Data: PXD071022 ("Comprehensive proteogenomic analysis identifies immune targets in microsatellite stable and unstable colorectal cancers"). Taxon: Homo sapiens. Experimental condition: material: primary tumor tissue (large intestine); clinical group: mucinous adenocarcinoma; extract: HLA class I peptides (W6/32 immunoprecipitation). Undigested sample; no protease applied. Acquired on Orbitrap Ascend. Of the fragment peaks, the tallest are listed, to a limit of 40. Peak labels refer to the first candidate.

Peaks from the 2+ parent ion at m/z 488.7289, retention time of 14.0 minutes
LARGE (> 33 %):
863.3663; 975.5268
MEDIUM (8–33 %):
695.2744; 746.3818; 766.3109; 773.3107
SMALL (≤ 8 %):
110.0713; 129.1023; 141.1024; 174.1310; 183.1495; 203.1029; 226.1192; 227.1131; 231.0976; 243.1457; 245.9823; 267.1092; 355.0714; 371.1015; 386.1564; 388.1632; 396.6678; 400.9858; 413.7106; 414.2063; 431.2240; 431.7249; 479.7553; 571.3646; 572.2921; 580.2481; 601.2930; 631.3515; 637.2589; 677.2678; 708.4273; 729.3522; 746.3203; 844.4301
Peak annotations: 110.0713 is imm(H), 183.1495 is a2, 227.1131 is y2, 267.1092 is int HE, 580.2481 is y5, 637.2589 is int PADSHE, 677.2678 is y6-H2O, 695.2744 is y6, 766.3109 is y7, 863.3663 is y8
Shortlist:
* LPADSHEHA - 99%
PTMs: none | Molecular formula: C41H61N13O15 | Theoretical neutral mass: 975.4410 Da | Mass error: +2.3 ppm | Matched intensity: 52% | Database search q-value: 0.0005 | Protein match: Patatin-like phospholipase domain-containing protein 2 (PNPLA2, Q96AD5) | Taxon: Homo sapiens | Observed mass: 975.443 Da | Order taken from the database: S5-E7, H8-A9